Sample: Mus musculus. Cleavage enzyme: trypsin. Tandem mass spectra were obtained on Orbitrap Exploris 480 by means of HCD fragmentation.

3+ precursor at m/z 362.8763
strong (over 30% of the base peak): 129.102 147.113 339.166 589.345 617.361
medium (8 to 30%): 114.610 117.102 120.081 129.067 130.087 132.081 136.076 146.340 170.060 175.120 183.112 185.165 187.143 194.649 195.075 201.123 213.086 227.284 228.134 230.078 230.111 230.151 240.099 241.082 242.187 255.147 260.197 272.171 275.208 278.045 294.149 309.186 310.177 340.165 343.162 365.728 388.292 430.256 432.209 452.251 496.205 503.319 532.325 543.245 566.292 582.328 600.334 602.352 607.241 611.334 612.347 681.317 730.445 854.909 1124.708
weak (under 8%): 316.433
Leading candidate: QEVLNDLKK, very strong, 99%
Elemental formula: C47H83N13O16
Theoretical neutral mass: 1085.6081 Da
Mass error: -0.9 ppm
Explained intensity: 45%
Precursor neutral mass: 1085.607 Da
Order not fixed by the main ion series: Q1-V3
Labelled peaks:
y1-H2O 129.102
y1-NH3 130.087
y1 147.113
y3^2+ 194.649
a2 230.111
b2-H2O 240.099
b2-NH3 241.082
y2 275.208
y5^2+ 309.186
b3-H2O 339.166
int(LND) 343.162
y6^2+ 365.728
y3 388.292
b4-H2O 452.251
y4 503.319
b5-H2O 566.292
y5-NH3 600.334
y5 617.361
b6-H2O 681.317
y6 730.445